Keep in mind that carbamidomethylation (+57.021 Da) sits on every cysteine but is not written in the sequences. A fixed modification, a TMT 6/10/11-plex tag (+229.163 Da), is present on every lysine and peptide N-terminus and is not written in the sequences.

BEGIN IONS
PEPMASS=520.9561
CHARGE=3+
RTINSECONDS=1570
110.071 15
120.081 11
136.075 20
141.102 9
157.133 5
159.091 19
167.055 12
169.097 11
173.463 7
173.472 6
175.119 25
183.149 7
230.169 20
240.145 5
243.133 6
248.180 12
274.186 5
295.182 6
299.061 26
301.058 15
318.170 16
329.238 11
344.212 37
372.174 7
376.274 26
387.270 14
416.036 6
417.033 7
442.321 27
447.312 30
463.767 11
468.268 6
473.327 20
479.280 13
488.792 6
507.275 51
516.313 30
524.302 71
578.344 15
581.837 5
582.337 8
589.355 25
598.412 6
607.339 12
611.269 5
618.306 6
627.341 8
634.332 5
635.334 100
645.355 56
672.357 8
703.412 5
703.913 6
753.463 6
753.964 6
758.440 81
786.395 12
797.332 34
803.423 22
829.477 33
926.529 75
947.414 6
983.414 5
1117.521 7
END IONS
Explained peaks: 635.334 [b_3], 758.440 [y_6], 926.529 [y_8], 645.355 [y_5], 507.275 [b_2], 344.212 [b_1], 829.477 [y_7], 516.313 [y_4], 175.119 [y_1], 803.423 [b_5], 230.169 [intact tag], 136.075 [imm. Y], 387.270 [y_3], 479.280 [a_2], 786.395 [b_5-NH3], 607.339 [a_3], 169.097 [PA internal], 463.767 [y_8++], 141.102 [PA-CO internal], 627.341 [y_5-H2O], 372.174 [LEE internal], 243.133 [LE internal], 618.306 [b_3-NH3], 274.186 [y_2]
Match: NYQPALEELVR (firm, 99%)
Mods: only the fixed ones
Elemental formula: C67[13C]4H114N17[15N]O21
Calculated monoisotopic mass: 1559.8510 Da
Explained intensity: 56%
Bond coverage: 10 of 10
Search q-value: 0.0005
Protein's organism: Chaetomium thermophilum
Measured neutral mass: 1559.846 Da
Residues the ladder does not order: none

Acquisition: Species: Thermochaetoides thermophila. Recorded for this sample: strain: CGMCC 3.17990; material: mycelium; medium: CCM medium; time: 3 days growth; temperature: 30, 50 and 55 °C mixed in one TMT set; fraction: 18. Cleaved with trypsin. For these measurements the instrument was Q Exactive Plus and fragmentation was done by HCD.